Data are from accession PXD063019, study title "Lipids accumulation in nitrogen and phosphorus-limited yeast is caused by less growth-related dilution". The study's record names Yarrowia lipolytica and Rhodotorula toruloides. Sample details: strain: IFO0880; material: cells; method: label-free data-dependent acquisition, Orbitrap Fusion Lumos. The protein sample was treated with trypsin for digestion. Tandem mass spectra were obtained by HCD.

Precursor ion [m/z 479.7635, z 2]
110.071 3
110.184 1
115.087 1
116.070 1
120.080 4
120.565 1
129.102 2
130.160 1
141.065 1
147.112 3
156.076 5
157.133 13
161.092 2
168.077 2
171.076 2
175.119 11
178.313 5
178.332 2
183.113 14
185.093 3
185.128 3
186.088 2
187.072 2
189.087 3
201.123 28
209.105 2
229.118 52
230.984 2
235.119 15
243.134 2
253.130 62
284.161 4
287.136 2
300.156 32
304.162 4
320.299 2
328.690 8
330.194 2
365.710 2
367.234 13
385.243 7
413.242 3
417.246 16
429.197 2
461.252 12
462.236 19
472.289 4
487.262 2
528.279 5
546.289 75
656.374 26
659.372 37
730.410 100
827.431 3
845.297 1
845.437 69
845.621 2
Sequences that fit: {"LDAIELER": "near certain, 99%"}
Modified residues: none
Formula: C41H71N11O15
Cleavages seen: 7 of 7
Measured neutral mass: 957.512 Da
Labelled peaks:
175.119: y1
304.162: y2
417.246: y3
546.289: y4
659.372: y5
330.194: y5^2+
730.410: y6
365.710: y6^2+
845.437: y7
229.118: b2
300.156: b3
413.242: b4
287.136: y2-NH3
528.279: y4-H2O
827.431: y7-H2O
201.123: a2
385.243: a4
157.133: AI-CO internal
185.128: AI internal
187.072: DA internal
243.134: IE internal
429.197: DAIE internal